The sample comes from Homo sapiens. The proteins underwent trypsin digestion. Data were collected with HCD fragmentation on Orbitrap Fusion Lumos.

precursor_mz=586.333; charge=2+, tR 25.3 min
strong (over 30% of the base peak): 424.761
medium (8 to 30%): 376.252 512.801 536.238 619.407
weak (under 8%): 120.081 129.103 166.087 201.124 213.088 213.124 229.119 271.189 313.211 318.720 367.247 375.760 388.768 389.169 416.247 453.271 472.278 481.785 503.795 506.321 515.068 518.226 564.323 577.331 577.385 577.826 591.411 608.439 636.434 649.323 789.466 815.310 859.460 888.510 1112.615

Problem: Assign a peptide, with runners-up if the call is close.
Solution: RRPLLPDGTF
Probability correct: 99%

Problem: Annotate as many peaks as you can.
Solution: 120.081 immonium F, 166.087 y1, 213.088 int(PD), 313.211 b2, 318.720 b5++, 367.247 b6++, 416.247 b7-NH3++, 424.761 b7++, 453.271 b8++, 503.795 b9++, 506.321 b4-NH3, 518.226 y5-H2O, 536.238 y5, 577.331 p-H2O++, 577.826 p-NH3++, 608.439 a5, 619.407 b5-NH3, 636.434 b5, 649.323 y6, 859.460 y8, 888.510 b8-NH3

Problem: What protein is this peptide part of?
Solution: Histone-lysine N-methyltransferase SETD5 (SETD5, Q9C0A6), residues 768 to 777.